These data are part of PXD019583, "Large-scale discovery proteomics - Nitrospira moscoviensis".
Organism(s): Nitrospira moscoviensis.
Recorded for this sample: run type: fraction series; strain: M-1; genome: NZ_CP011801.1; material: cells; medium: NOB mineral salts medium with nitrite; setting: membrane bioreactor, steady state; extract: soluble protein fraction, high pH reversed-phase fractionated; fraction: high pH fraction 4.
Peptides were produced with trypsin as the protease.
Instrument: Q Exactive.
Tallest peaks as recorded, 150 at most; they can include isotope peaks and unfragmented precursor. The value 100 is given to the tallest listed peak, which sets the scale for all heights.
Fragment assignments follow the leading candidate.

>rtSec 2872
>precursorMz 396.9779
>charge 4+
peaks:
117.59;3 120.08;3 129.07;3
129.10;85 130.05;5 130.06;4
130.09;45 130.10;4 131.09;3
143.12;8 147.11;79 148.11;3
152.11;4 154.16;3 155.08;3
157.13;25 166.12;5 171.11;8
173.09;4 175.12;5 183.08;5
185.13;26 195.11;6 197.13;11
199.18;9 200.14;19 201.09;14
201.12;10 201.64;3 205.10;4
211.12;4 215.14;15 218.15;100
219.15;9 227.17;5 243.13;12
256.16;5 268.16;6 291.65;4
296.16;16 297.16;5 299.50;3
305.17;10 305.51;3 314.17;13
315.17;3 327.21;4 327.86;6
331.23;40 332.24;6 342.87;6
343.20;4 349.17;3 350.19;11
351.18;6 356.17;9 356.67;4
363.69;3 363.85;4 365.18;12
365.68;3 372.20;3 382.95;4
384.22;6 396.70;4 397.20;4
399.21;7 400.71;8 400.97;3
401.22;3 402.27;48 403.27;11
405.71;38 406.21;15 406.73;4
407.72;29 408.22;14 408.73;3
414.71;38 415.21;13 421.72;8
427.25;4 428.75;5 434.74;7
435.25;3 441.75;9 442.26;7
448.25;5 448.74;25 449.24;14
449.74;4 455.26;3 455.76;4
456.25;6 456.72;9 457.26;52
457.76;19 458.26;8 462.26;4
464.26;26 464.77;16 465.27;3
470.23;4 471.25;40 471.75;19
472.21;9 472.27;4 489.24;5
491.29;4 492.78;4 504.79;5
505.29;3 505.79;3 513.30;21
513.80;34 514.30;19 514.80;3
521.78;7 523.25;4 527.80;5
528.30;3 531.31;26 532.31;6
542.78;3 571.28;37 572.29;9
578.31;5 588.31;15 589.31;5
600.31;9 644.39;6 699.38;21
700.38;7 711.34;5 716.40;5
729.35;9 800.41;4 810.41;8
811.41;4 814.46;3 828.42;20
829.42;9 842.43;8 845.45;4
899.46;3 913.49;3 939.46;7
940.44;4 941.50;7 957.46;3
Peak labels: y2 (218.15), y1-H2O (129.10), y1 (147.11), y4 (402.27), y1-NH3 (130.09), b8²⁺ (471.25), y3 (331.23), b7-H2O²⁺ (405.71), b7²⁺ (414.71), b5 (571.28), y5 (531.31), internal AL (185.13), internal AL-CO (157.13), b6 (699.38), y5-H2O (513.30), b7 (828.42), b8²⁺ 13C (471.75), y2-H2O (200.14), internal LEA-H2O (296.16), internal EI-CO (215.14), b7-H2O²⁺ 13C (406.21), internal EA (201.09), internal LEA (314.17), b7²⁺ 13C (415.21), internal EI (243.13), b6²⁺ (350.19), y4 13C (403.27), y2-NH3 (201.12), internal IL-CO (199.18), b7 13C (829.42), y2 13C (219.15), internal ARED (472.21), b5 13C (572.29), a2 (143.12), b2 (171.11), b7-H2O (810.41), b6 13C (700.38), b8 (941.50), y6 (644.39), b4 (456.25), y5 13C (532.31), y3 13C (332.24), internal EA-H2O (183.08), y3²⁺ (166.12), b9²⁺ (527.80), internal LEA-H2O 13C (297.16), internal ALA (256.16), internal IL (227.17), internal EA-CO (173.09), b7-H2O 13C (811.41), b3 (327.21), y12³⁺ (472.27), internal ILEA (427.25), y1 13C (148.11), y1-NH3 13C (131.09), b9²⁺ 13C (528.30), internal LEA 13C (315.17), y4²⁺ (201.64)
Leading candidate: VAREDKEILEALAK
Confidence in the match: confident
PTMs: none
Formula: C69H121N19O23
Error: -3.6 ppm
Explained intensity: 61%
Cleavages seen: 12 of 13
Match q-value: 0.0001
Source protein: Peroxiredoxin (bcp2, A0A0K2GIB3)
Species: Nitrospira moscoviensis
Observed mass: 1583.882 Da